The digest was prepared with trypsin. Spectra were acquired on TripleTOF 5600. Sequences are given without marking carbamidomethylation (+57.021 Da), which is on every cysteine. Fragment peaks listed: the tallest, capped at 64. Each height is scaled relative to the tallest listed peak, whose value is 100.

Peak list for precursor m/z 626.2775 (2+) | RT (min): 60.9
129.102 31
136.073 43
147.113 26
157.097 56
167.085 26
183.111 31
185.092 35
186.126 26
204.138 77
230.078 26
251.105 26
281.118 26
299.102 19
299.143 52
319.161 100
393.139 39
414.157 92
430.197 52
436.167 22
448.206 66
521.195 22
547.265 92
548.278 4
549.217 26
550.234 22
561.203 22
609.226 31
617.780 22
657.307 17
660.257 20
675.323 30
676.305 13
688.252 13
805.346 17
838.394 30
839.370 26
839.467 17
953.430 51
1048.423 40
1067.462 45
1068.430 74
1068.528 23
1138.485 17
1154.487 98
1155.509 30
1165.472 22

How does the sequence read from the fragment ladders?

The precursor, m/z 626.2775 with charge state 2+, has neutral mass 1250.540 Da.

y ladder, read from the C-terminal end, beginning with water plus a proton (19.018):
y1 147.113: +128.095 = K
y2 204.138: +57.025 = G
y3 319.161: +115.023 = D
y4 448.206: +129.045 = E
y5 547.265: +99.059 = V
y6 675.323: +128.058 = Q
y7 838.394: +163.071 = Y
y8 953.430: +115.036 = D
y9 1067.462: +114.032 = N
y10 1154.487: +87.025 = S
Gap between the last y ion and the whole peptide (MH+): 97.06 = P

b ions read from the N-terminal end; the starting point is a proton (1.007):
b2 185.092: +184.085 = maybe P + S; order not shown
b4 414.157: +229.065 = maybe D + N; order not shown
b? 1048.423: +634.266 = a gap (residues unknown)
Last b ion to whole peptide (MH+, less water): 185.11 = maybe G + K; order not shown

The matching sequence is PSNDYQVEDGK, which has a calculated mass of 1250.542 Da.

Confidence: secure
Explained peaks: 147.113 y1 +K | 204.138 y2 +G | 319.161 y3 +D | 448.206 y4 +E | 547.265 y5 +V | 675.323 y6 +Q | 838.394 y7 +Y | 953.430 y8 +D | 1067.462 y9 +N | 1154.487 y10 +S | 185.092 b2 +PS | 414.157 b4 +ND | 1048.423 b9 | 129.102 y1-H2O | 186.126 y2-H2O | 430.197 y4-H2O | 167.085 b2-H2O | 688.252 b6-NH3 | 157.097 a2 | 230.078 ND internal | 393.139 NDY internal | 521.195 NDYQ internal | 136.073 Y immonium